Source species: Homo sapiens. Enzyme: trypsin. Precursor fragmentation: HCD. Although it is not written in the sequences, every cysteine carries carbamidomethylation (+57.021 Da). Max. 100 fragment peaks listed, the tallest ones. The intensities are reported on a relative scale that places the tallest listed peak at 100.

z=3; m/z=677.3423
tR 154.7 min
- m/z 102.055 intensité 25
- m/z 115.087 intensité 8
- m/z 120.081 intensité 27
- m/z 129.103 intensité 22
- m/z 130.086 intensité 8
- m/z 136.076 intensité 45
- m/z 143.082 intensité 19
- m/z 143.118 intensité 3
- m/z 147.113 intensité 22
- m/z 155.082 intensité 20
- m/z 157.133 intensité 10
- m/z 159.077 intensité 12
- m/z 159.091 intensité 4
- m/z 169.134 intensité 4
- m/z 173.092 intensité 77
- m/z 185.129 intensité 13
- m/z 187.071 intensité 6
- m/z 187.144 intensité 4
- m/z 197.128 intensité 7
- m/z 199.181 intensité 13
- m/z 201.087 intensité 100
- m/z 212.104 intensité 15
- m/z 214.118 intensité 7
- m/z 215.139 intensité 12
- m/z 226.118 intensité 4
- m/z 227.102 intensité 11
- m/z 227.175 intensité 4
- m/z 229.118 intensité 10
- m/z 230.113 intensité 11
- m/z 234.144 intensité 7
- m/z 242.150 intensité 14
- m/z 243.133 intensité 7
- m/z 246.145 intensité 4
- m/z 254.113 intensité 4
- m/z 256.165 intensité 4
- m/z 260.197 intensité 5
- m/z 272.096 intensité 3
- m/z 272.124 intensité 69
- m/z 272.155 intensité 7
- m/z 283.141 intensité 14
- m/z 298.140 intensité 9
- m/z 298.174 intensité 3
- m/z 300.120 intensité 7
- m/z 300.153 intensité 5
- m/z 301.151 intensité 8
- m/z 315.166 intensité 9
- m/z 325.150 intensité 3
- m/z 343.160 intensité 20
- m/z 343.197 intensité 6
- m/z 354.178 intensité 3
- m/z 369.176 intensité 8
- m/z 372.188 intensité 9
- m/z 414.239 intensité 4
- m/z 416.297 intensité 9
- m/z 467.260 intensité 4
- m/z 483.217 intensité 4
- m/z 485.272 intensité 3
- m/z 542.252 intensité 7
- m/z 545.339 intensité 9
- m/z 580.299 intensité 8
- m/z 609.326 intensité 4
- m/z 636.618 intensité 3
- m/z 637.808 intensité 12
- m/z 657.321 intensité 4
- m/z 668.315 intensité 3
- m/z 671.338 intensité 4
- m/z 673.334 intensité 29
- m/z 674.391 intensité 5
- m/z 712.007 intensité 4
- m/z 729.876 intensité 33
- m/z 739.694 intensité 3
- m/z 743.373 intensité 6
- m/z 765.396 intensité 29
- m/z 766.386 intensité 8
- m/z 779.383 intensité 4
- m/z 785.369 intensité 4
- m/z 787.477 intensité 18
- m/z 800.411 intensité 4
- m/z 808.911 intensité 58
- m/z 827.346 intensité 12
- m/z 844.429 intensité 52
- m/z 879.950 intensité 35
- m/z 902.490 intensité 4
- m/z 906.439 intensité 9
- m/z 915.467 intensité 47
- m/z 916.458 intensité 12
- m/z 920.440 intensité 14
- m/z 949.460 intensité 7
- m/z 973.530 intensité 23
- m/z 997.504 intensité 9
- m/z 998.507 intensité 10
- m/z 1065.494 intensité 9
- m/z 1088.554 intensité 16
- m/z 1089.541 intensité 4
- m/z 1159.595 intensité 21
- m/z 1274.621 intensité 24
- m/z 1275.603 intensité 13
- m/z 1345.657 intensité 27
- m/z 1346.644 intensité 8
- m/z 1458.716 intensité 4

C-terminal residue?
Lysine, written K.

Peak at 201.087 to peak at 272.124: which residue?
The gap is 71.037, which matches alanine (A), residue mass 71.037.

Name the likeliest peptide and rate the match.
AEAAASALADADADLEERLK (0.99)

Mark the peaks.
* 147.113 = y1
* 260.197 = y2
* 416.297 = y3
* 545.339 = y4
* 674.391 = y5
* 787.477 = y6
* 902.490 = y7
* 973.530 = y8
* 1088.554 = y9
* 1159.595 = y10
* 580.299 = y10++
* 1274.621 = y11
* 637.808 = y11++
* 1345.657 = y12
* 673.334 = y12++
* 729.876 = y13++
* 765.396 = y14++
* 808.911 = y15++
* 844.429 = y16++
* 879.950 = y17++
* 915.467 = y18++
* 201.087 = b2
* 272.124 = b3
* 343.160 = b4
* 129.103 = y1-H2O
* 130.086 = y1-NH3
* 254.113 = b3-H2O
* 325.150 = b4-H2O
* 483.217 = b6-H2O
* 173.092 = a2
* 315.166 = a4
* 671.338 = prec-H2O+++
* 115.087 = int AA-CO
* 143.082 = int AA
* 157.133 = int AL-CO
* 159.077 = int AS
* 185.129 = int AL
* 187.071 = int AD
* 212.104 = int AAS-H2O
* 214.118 = int AAA
* 215.139 = int LE-CO
* 229.118 = int DL
* 230.113 = int AAS
* 243.133 = int LE
* 256.165 = int ALA
* 300.153 = int LAD
* 301.151 = int AAAS
* 343.197 = int ASAL
* 102.055 = immonium E